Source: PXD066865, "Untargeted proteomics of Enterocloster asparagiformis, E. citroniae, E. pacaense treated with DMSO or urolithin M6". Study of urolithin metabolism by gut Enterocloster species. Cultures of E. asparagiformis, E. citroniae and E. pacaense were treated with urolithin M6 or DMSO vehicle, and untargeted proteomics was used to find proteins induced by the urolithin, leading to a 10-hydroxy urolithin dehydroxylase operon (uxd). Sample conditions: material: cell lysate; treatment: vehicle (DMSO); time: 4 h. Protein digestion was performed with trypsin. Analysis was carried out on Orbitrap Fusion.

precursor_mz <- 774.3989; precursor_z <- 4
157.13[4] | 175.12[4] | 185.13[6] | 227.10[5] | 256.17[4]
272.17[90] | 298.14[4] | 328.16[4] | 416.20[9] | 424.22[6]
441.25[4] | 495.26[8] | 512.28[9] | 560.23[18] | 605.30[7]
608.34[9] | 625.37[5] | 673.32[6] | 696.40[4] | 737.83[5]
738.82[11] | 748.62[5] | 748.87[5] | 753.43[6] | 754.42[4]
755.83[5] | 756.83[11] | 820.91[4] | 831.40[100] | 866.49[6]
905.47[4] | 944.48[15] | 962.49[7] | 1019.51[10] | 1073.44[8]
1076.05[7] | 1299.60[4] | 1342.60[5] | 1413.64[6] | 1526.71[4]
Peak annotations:
- 175.12: y1
- 272.17: y2
- 605.30: y5
- 831.40: y7
- 416.20: y7²⁺
- 944.48: y8
- 185.13: b2
- 256.17: b3
- 441.25: b5
- 512.28: b6
- 625.37: b7
- 696.40: b8
- 753.43: b9
- 962.49: b19²⁺
- 1019.51: b20²⁺
- 1076.05: b21²⁺
- 424.22: b5-NH3
- 495.26: b6-NH3
- 608.34: b7-NH3
- 157.13: a2
- 227.10: PE internal
- 298.14: PEA internal
- 328.16: AAAN internal
- 560.23: PEAFD internal
Peptide: LAAANAIAGLVDEKDLNEDNILPEAFDPR
Estimated probability: 0.99
Modified residues: none
Calculated mass: 3093.5619 Da
Intensity explained: 79%
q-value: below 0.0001
Order not shown by the fragments: L1-A2, A4-N5, L10-D19, P23-E24, A25-D27